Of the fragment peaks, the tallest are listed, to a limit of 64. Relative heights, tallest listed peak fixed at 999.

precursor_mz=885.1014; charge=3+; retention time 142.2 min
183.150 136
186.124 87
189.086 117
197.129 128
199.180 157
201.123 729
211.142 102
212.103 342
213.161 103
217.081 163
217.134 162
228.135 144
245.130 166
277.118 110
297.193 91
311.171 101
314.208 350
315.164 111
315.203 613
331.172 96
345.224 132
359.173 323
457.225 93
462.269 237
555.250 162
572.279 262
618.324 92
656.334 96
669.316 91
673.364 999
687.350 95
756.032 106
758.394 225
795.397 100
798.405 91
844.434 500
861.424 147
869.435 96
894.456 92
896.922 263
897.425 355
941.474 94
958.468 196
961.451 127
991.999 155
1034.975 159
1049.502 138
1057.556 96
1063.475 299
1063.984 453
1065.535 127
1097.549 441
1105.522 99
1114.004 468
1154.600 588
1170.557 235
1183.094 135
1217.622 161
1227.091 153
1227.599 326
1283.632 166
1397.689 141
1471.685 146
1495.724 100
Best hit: TVLLTGFEPFENEPVNPSWEAVR plus a sodium ion in place of a proton (+21.982 Da), site not determined
Confidence in the match: very likely
Source protein: Pyrrolidone-carboxylate peptidase (pcp1, Q1LSC3)
Location: 5-27
Species: Cupriavidus metallidurans
Assignments:
201.123	b2
311.171	internal PVN
314.208	b3
345.224	y3
844.434	y7
896.922	y15 2+
897.425	y15 2+ 13C
958.468	y8
961.451	y16 2+
1034.975	y17 2+
1057.556	y9
1063.475	y18 2+
1063.984	y18 2+ 13C
1114.004	y19 2+
1154.600	y10
1170.557	y20 2+
1227.091	y21 2+
1227.599	y21 2+ 13C
1283.632	y11
1397.689	y12

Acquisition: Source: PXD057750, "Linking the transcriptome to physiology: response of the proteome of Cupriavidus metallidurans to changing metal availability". Material from Cupriavidus metallidurans CH34 was analysed. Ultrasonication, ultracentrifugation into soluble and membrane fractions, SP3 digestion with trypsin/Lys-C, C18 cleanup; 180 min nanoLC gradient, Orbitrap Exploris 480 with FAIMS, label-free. Sample details: medium: Tris-buffered mineral salt medium with sodium gluconate. Protease used: trypsin. MS2 spectra: HCD, acquired on Orbitrap Exploris 480.